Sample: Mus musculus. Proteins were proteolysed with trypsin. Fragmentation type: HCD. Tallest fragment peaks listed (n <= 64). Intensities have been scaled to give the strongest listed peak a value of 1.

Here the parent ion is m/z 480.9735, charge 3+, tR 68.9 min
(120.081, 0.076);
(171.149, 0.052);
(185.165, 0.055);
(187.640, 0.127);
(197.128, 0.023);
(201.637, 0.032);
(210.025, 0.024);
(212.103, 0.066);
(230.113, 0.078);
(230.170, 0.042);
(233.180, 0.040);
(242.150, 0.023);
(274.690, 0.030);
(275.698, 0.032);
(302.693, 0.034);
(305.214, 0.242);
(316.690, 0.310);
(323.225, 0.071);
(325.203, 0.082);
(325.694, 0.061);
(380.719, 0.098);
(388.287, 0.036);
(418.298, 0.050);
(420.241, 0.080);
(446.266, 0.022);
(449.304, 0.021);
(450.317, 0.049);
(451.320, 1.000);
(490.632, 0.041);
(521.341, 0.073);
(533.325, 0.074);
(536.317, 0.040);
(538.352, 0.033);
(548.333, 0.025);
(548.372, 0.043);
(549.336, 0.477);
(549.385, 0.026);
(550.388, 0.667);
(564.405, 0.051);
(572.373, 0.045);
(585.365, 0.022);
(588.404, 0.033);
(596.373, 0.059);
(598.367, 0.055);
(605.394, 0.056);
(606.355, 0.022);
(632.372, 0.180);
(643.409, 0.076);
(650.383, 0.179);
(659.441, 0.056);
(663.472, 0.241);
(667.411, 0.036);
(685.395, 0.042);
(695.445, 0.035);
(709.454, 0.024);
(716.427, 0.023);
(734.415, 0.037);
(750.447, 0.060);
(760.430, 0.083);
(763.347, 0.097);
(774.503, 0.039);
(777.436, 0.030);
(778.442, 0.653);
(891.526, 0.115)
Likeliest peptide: (tmtpro)-PFTQLVK(tmtpro)
Probability: 0.98
Not ruled out: nothing close
Theoretical neutral mass: 1439.8997 Da; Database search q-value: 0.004; Protein match: Serine/threonine-protein kinase MRCK beta (Cdc42bpb, Q7TT50); Measured neutral mass: 1439.899 Da; Residues the ladder does not order: P1-F2
Identified fragments: y(1) = 451.320, y(2) = 550.388, b(4) = 778.442, b(2) = 549.336, cleaved tag = 305.214, y(3) = 663.472, b(3)-H2O = 632.372, b(3) = 650.383, b(5) = 891.526, b(4)-H2O = 760.430, int(TQ) = 230.113, immonium F = 120.081, a(2) = 521.341, int(TQ-H2O) = 212.103, a(4) = 750.447, y(4)-NH3 = 774.503, y(2) 2+ = 275.698, int(QL) = 242.150